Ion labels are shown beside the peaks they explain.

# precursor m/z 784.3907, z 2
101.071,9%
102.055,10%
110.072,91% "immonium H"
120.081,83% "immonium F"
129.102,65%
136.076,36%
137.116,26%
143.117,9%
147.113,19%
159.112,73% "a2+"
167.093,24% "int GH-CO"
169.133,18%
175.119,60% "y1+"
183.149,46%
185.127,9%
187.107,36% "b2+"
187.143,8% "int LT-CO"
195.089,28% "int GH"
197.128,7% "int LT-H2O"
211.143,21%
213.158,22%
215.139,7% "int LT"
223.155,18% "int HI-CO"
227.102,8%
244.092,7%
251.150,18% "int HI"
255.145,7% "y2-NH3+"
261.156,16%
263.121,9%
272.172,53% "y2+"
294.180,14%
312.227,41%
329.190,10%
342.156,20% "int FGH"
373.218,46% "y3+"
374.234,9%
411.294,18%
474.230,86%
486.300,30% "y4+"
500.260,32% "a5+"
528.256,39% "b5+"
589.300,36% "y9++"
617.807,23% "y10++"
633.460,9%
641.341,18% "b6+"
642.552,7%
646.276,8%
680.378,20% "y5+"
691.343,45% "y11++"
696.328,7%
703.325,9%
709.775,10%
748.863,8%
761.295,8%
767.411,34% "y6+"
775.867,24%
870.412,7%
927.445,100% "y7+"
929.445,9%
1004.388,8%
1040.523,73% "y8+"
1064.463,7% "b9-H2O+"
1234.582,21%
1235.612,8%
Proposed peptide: SVFGHIC[Carbamidomethyl]SH[Carbamidomethyl]LTPR (0.90)
Elemental formula: C68H106N22O19S; Monoisotopic mass: 1566.7725 Da; Precursor error: -3.6 ppm; Share of listed intensity explained: 62%; Bond coverage: 11 of 12; From protein: Myb-binding protein 1A (MYBBP1A, Q9BQG0); Protein positions: 672-684; Measured neutral mass: 1566.767 Da; Residues whose order the peaks leave open: S1-V2

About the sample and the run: The sample was prepared from Homo sapiens. Recorded for this sample: strain: HEK293T; material: nuclear extract pull-down; extract: mononucleosome pull-down, in-gel digest; bait: H2AK119ub1 mononucleosome and unmodified H2A mononucleosome mixed. Protease: trypsin. The spectra come from Q Exactive, and fragmentation was by HCD.